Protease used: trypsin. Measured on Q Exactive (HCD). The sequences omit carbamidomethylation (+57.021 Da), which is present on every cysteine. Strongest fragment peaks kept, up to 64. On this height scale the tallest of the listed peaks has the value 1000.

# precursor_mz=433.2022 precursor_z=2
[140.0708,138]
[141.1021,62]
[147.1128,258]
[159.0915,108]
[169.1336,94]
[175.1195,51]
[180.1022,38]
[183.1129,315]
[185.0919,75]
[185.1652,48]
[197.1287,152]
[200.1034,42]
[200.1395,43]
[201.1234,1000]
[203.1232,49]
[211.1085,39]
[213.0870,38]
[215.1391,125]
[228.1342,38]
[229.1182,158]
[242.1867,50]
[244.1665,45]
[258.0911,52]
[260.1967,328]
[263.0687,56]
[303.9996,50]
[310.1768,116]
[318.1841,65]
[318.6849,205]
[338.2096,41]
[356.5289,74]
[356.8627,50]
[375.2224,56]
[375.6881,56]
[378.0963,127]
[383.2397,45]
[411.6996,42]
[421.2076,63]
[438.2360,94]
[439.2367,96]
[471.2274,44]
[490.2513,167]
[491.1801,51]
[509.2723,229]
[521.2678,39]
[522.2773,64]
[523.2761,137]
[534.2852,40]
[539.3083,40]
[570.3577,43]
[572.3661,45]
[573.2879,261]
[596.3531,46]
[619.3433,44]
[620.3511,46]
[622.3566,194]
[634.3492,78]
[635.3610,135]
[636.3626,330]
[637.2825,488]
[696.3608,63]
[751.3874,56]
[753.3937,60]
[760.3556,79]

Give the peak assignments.
147.1128 y1 +K, 260.1967 y2 +L, 375.2224 y3 +D, 490.2513 y4 +D, 637.2825 y5 +M(ox), 375.6881 y6++ +L, 229.1182 b2 +DL, 491.1801 b4 +M(ox)D, 242.1867 y2-H2O, 573.2879 y5-CH4SO, 211.1085 b2-H2O, 201.1234 a2, 378.0963 internal M(ox)DD

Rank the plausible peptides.
DLM(ox)DDLK
Probability correct: 0.99

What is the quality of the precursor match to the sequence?
The calculated m/z equals 433.2022; accordingly, the error equals 0.0 ppm.

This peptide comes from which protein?
Annexin A4 (ANXA4, P13214), residues 63 to 69.

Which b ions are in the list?
b2 and b4.

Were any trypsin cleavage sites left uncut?
Zero.